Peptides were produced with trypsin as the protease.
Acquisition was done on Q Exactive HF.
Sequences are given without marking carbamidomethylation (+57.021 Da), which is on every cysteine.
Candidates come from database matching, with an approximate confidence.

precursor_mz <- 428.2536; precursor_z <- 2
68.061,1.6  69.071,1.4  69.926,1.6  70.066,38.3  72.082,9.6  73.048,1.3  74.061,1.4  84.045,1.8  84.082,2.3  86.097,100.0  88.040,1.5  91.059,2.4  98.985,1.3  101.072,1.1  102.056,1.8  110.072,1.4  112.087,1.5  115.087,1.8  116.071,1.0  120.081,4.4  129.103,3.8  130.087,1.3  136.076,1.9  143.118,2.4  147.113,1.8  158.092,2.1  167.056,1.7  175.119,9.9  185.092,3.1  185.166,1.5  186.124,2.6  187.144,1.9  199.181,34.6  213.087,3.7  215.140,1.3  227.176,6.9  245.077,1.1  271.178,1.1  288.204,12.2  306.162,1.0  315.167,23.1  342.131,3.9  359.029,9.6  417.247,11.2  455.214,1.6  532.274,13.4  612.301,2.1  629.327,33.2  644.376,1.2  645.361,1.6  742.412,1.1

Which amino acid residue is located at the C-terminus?
Arginine [R].

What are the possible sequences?
- ILPDELR (99%)

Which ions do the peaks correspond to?
70.066 imm P; 84.045 imm E-H2O; 86.097 imm L/I; 88.040 imm D; 102.056 imm E; 112.087 imm R-NH3; 158.092 y1-NH3; 175.119 y1; 185.092 internal-PD-CO; 199.181 a2; 213.087 internal-PD; 227.176 b2; 245.077 internal-DE; 271.178 y2-NH3; 288.204 y2; 306.162 y5-H2O^2+; 315.167 y5^2+; 342.131 internal-PDE; 417.247 y3; 455.214 internal-LPDE; 532.274 y4; 612.301 y5-NH3; 629.327 y5; 742.412 y6

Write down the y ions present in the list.
y1, y2, y3, y4, y5 and y6.

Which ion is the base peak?
That peak, m/z 86.097, is imm L/I: the immonium ion of leucine or isoleucine.